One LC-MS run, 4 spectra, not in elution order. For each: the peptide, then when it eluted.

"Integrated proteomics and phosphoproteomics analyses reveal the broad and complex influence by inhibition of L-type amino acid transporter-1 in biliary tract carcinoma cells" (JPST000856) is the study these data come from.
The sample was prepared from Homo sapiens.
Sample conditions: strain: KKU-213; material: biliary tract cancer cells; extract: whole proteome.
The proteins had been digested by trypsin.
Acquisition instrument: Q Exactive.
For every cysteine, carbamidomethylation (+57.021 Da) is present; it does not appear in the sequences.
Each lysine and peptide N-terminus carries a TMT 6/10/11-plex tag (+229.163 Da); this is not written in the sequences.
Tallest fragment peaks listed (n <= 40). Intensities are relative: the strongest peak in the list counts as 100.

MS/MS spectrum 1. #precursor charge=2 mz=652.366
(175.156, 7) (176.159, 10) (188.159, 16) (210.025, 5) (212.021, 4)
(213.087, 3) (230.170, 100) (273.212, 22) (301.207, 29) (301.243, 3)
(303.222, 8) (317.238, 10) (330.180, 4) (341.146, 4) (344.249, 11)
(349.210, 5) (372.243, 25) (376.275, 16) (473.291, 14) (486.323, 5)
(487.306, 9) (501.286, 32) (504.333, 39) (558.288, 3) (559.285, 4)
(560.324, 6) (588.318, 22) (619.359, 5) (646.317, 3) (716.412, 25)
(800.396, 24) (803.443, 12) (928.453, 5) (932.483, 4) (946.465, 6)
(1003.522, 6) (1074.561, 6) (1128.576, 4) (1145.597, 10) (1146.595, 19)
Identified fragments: 376.275 [y1 +K] | 504.333 [y2 +Q] | 619.359 [y3 +D] | 716.412 [y4 +P] | 803.443 [y5 +S] | 932.483 [y6 +E] | 1003.522 [y7 +A] | 301.207 [b1 +A] | 372.243 [b2 +A] | 501.286 [b3 +E] | 588.318 [b4 +S] | 800.396 [b6 +PD] | 928.453 [b7 +Q] | 486.323 [y2-H2O] | 487.306 [y2-NH3] | 273.212 [a1] | 344.249 [a2] | 473.291 [a3] | 560.324 [a4] | 213.087 [internal-PD] | 341.146 [internal-PDQ] | 230.170 [intact tag]
Candidate sequences: {"AAESPDQK": 0.99}
RT (min): 43.7

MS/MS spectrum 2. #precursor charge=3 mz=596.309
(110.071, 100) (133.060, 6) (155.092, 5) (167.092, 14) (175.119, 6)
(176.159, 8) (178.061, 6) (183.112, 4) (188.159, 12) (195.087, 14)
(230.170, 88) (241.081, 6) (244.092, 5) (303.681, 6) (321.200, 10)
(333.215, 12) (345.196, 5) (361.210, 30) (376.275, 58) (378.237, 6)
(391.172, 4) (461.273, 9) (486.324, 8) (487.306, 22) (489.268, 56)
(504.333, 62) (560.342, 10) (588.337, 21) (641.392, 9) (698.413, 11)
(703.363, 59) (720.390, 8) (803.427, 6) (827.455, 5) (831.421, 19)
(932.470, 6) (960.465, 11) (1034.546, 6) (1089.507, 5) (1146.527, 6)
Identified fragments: 376.275 [y1 +K] | 504.333 [y2 +Q] | 641.392 [y3 +H] | 321.200 [y3++] | 698.413 [y4 +G] | 827.455 [y5 +E] | 361.210 [b1 +M] | 489.268 [b2 +Q] | 588.337 [b3 +V] | 703.363 [b4 +D] | 831.421 [b5 +Q] | 960.465 [b6 +E] | 1089.507 [b7 +E] | 1146.527 [b8 +G] | 486.324 [y2-H2O] | 487.306 [y2-NH3] | 333.215 [a1] | 461.273 [a2] | 560.342 [a3] | 803.427 [a5] | 932.470 [a6] | 167.092 [internal-GH-CO] | 195.087 [internal-GH] | 244.092 [internal-DQ] | 110.071 [imm. H] | 230.170 [intact tag]
Candidate sequences: {"MQVDQEEGHQK": 0.99}
RT (min): 51.6

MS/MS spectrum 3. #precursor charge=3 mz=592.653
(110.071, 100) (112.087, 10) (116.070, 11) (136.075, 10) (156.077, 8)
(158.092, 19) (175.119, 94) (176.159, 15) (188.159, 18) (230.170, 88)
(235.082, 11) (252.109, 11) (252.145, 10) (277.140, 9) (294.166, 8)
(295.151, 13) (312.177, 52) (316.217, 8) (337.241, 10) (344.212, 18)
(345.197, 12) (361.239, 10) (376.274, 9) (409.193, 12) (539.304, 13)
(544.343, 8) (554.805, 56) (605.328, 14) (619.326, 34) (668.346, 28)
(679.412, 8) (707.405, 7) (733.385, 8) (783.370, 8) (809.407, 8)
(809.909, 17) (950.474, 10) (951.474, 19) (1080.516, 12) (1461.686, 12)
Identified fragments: 175.119 [y1 +R] | 312.177 [y2 +H] | 539.304 [y4 +IN] | 668.346 [y5 +E] | 783.370 [y6 +D] | 344.212 [b1 +N] | 554.805 [b5++] | 619.326 [b6++ +E] | 158.092 [y1-NH3] | 294.166 [y2-H2O] | 295.151 [y2-NH3] | 409.193 [y3-NH3] | 316.217 [a1] | 252.109 [internal-NH] | 110.071 [imm. H] | 112.087 [imm. R-NH3] | 136.075 [imm. Y] | 230.170 [intact tag]
Candidate sequences: {"NKYEDEINHR": 0.99}
RT (min): 53.5

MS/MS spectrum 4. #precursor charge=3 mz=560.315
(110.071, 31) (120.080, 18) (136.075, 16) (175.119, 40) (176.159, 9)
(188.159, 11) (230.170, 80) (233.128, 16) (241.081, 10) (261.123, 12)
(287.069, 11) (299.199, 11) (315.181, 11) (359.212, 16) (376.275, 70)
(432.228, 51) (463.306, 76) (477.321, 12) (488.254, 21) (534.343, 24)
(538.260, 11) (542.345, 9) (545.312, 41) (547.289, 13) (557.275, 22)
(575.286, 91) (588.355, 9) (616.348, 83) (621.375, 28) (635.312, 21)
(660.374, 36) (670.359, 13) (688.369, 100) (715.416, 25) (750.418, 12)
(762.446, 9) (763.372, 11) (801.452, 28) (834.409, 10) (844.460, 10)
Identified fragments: 376.275 [y1 +K] | 463.306 [y2 +S] | 534.343 [y3 +A] | 621.375 [y4 +S] | 750.418 [y5 +E] | 359.212 [b1 +E] | 488.254 [b2 +E] | 575.286 [b3 +S] | 688.369 [b4 +L] | 801.452 [b5 +I] | 557.275 [b3-H2O] | 670.359 [b4-H2O] | 547.289 [a3] | 660.374 [a4] | 230.170 [intact tag]
Candidate sequences: {"EESLIQESASK": 0.99}
Probable second peptide in the scan: SDLAVEAGAPYAER, charge 3, m/z 559.96; its peaks: 175.119 [y1] | 432.228 [b2] | 538.260 [y4] | 545.312 [b3] | 616.348 [b4] | 635.312 [y5] | 715.416 [b5] | 763.372 [y7] | 834.409 [y8] | 844.460 [b6]
RT (min): 80.3